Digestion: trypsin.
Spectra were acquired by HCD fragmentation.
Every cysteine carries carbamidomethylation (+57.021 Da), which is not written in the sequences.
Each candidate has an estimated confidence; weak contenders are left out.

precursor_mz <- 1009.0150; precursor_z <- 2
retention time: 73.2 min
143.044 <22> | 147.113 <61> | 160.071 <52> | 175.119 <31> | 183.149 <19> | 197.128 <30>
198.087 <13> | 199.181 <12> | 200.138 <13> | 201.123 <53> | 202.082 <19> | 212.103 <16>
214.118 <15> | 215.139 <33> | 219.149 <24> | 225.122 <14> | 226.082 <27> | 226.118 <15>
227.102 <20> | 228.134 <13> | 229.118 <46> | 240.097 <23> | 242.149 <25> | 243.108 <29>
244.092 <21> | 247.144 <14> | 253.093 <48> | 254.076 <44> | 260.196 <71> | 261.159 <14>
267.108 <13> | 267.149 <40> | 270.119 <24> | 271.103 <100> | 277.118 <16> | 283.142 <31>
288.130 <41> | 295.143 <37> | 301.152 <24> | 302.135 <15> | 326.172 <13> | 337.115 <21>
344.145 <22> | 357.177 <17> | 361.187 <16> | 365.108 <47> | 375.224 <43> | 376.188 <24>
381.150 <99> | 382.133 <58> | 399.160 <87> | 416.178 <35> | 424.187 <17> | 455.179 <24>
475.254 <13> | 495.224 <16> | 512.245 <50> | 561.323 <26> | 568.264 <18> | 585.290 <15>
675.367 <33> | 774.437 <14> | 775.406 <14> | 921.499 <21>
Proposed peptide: [+27.9949]-NQQLQDLDLFVNSVDLK
Reliability: possible
Close rivals: [+27.9949]-NQQLQDLDIFVNSVDIK, possible
The sequence fits with Ile and with Leu.
Observed mass: 2016.015 Da
Peak identities (top candidate):
271.103	b_2
381.150	b_3-H2O
399.160	b_3
260.196	y_2
147.113	y_1
382.133	b_3-NH3
201.123	int(DL-CO)
512.245	b_4
253.093	b_2-H2O
229.118	int(DL)
254.076	b_2-NH3
375.224	y_3
416.178	int(NSVD)
675.367	y_6
283.142	int(VNS-H2O)
243.108	a_2
561.323	y_5
242.149	int(QL)
376.188	int(DLF)
219.149	int(FV-CO)
301.152	int(VNS)
344.145	int(DLD)
143.044	b_1
921.499	y_8
244.092	int(QD)
202.082	int(NS)
357.177	int(LQD)
361.187	int(FVN)
495.224	b_4-NH3
214.118	int(VN)
302.135	int(SVD)
774.437	y_7
247.144	int(FV)
261.159	int(LF)
475.254	int(DLFV)